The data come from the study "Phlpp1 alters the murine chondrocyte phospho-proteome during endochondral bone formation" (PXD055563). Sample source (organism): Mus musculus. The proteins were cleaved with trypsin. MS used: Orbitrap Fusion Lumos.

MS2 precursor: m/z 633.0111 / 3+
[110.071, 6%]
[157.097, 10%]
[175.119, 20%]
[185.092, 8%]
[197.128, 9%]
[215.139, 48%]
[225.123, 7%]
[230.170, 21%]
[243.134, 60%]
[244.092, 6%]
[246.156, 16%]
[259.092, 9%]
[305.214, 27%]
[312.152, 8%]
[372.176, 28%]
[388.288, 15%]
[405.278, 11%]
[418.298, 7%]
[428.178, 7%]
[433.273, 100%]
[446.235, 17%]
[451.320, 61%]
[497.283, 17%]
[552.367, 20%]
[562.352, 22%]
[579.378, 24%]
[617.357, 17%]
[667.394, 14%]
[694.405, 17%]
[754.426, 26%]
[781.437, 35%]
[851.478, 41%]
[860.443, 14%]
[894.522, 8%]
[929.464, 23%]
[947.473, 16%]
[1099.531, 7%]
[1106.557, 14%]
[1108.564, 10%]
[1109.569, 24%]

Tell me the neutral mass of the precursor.
By the relation M = (m/z − 1.00728) × 3, M is 1896.011 Da.

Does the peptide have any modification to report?
Yes. On the peptide: a TMTpro tag on the N-terminus and a TMTpro tag on K12.

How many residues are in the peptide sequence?
Residues: 12.

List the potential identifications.
[+304.2071]-QPSQDSVPSDTK[+304.2071]
Estimated probability: 99%

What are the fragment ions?
y1 at 451.320; y2 at 552.367; y3 at 667.394; y4 at 754.426; y5 at 851.478; b1 at 433.273; b3 at 617.357; b5 at 860.443; b6 at 947.473; b6-H2O at 929.464; a1 at 405.278; internal PS-CO at 157.097; internal PS at 185.092; internal VP at 197.128; internal QD at 244.092; internal PSQD at 428.178; intact tag at 305.214

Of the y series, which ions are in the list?
y1, y2, y3, y4 and y5.

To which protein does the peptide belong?
Probable RNA-binding protein 19 (Rbm19, Q8R3C6), residues 101 to 112.